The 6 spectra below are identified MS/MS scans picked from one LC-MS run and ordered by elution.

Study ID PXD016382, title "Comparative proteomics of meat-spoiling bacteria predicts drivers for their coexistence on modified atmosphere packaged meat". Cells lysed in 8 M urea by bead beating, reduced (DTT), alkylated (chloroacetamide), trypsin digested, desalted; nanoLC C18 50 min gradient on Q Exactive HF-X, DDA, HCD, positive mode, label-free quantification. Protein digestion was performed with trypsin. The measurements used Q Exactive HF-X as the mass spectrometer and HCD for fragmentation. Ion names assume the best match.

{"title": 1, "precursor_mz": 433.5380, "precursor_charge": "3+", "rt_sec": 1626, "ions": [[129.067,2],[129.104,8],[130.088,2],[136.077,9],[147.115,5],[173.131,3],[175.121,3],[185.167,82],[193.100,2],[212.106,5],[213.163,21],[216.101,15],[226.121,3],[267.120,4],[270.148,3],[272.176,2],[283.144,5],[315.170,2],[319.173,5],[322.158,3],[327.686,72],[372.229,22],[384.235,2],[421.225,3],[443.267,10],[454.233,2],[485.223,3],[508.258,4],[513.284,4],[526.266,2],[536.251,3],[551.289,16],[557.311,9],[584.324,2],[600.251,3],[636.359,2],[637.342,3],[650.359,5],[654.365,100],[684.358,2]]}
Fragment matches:
- y1 +R, 175.121
- y2 +M[+15.9949], 322.158
- y3 +Y, 485.223
- y4 +D, 600.251
- b5, 513.284
- b6 +A, 584.324
- y3-CH4SO, 421.225
- y4-CH4SO, 536.251
- Y immonium, 136.077
What it could be:
1. GGRIEADDYM[+15.9949]R, 90%
Residues the ladder does not order: G1-E5
Further peaks fit a co-eluting peptide: VIPNAPQK [z=2] - y1 147.115, b2 213.163, y3 372.229, y4 443.267, y5 557.311, y6 654.365

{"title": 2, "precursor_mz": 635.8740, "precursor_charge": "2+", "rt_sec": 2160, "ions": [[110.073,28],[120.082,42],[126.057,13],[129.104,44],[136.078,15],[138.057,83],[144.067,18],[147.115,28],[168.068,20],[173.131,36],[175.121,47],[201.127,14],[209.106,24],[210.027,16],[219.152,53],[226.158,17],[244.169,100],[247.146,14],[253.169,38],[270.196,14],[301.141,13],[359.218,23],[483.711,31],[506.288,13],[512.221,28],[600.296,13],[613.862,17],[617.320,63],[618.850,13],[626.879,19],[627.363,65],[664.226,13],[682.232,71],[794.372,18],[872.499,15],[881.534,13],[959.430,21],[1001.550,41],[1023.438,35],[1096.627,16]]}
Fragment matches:
- y1 +R, 175.121
- y8, 872.499
- y9 +E, 1001.550
- b2 +IR, 270.196
- b8, 881.534
- b10 +TN, 1096.627
- b2-NH3, 253.169
- p-NH3²⁺, 627.363
What it could be:
1. IREALNLATNR, 90%
Residues the ladder does not order: I1-R2, A4-A8, T9-N10

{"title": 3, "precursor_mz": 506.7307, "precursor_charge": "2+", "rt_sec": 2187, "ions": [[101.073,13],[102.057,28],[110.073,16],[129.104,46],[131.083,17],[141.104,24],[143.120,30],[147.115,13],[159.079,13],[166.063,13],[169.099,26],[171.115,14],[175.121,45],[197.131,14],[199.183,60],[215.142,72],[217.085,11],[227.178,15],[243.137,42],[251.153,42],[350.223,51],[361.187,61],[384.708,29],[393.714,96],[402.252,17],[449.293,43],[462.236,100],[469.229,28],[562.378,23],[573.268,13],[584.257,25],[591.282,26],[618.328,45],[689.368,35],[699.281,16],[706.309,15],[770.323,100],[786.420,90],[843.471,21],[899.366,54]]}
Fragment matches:
- y1 +R, 175.121
- y3 +YM, 469.229
- y4 +D, 584.257
- y5 +D, 699.281
- y6 +A, 770.323
- y7 +E, 899.366
- b2 +IE, 243.137
- a2, 215.142
- E immonium, 102.057
What it could be:
1. IEADDYMR, 99%
Residues the ladder does not order: Y6-M7

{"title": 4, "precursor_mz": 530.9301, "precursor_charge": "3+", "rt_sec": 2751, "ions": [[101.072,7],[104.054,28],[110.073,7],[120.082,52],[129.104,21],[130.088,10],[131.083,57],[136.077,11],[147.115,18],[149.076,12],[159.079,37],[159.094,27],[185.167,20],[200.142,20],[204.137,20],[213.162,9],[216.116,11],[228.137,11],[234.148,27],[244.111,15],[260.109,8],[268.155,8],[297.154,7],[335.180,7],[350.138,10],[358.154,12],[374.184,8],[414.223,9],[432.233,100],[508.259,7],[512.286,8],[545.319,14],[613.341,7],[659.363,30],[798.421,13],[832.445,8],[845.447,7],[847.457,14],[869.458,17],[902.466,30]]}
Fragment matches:
- y1 +K, 147.115
- y5, 613.341
- y7 +NA, 798.421
- y8 +A, 869.458
- b2 +MQ, 260.109
- y1-H2O, 129.104
- y1-NH3, 130.088
- int SDF, 350.138
- Q immonium, 101.072
- M immonium, 104.054
- H immonium, 110.073
- F immonium, 120.082
What it could be:
1. MQSDFLANASHELK, 90%
Residues the ladder does not order: M1-Q2, S3-L6, N8-A9, S10-L13

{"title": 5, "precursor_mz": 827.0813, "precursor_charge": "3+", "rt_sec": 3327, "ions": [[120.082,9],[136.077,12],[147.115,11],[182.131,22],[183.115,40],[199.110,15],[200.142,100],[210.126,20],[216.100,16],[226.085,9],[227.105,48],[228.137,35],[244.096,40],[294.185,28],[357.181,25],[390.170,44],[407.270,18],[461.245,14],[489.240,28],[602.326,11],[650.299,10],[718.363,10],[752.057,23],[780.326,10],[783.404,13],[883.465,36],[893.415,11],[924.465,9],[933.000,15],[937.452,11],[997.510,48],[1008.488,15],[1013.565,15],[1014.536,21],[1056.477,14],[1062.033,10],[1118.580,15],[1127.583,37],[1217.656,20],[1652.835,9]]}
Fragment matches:
- y6, 780.326
- y7 +L, 893.415
- y8 +Y, 1056.477
- y17²⁺, 997.510
- y18²⁺ +E, 1062.033
- y19²⁺ +L, 1118.580
- b2 +NE, 244.096
- b3 +L, 357.181
- b2-H2O, 226.085
- a2, 216.100
- Y immonium, 136.077
What it could be:
1. NELEPLASVDKNIYLMDETER, 90%
Residues the ladder does not order: N1-E2, P5-I13, M16-R21
Further peaks fit a co-eluting peptide: QVPEYVLSANYGFGGHNAAVIFK [z=3] - y1 147.115, b2 228.137, y2 294.185, y3 407.270, y10 1013.565, y12 1217.656, y16 1652.835

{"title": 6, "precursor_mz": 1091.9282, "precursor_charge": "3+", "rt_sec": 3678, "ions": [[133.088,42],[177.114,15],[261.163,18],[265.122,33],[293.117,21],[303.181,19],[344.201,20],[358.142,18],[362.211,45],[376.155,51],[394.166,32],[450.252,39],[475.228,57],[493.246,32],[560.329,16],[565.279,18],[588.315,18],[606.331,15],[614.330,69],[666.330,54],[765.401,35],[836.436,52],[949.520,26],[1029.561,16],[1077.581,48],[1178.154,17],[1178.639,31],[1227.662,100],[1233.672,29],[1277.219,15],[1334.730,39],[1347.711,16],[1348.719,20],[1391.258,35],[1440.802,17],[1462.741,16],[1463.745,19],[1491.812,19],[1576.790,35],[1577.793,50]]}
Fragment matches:
- y4, 560.329
- y10²⁺, 614.330
- y22²⁺, 1178.154
- y23²⁺ +V, 1227.662
- y24²⁺ +V, 1277.219
- y25²⁺ +D, 1334.730
- y26²⁺ +L, 1391.258
- y27²⁺ +V, 1440.802
- b2 +EY, 293.117
- b3 +T, 394.166
- b5 +VL, 606.331
- b3-H2O, 376.155
- b4-H2O, 475.228
- b5-H2O, 588.315
- b26-H2O²⁺, 1348.719
- a2, 265.122
What it could be:
1. EYTVLDVVNALHPTPALGGVPQEEALHYIK, 90%
From protein: isochorismate synthase (KII88_06265, A0AB35G0D2)
Taxon: Leuconostoc gelidum
Residues the ladder does not order: E1-Y2, N9-V20, P21-L26, H27-K30
Further peaks fit a co-eluting peptide: LFTM[+15.9949]VNDNGVQLAVTDFGAR [z=2] - b2 261.163, y3 303.181, b3 362.211, y4 450.252, y5 565.279, y6 666.330, y7 765.401, y8 836.436, y9 949.520, y10 1077.581, y12 1233.672, y13 1347.711, y14 1462.741, y15 1576.790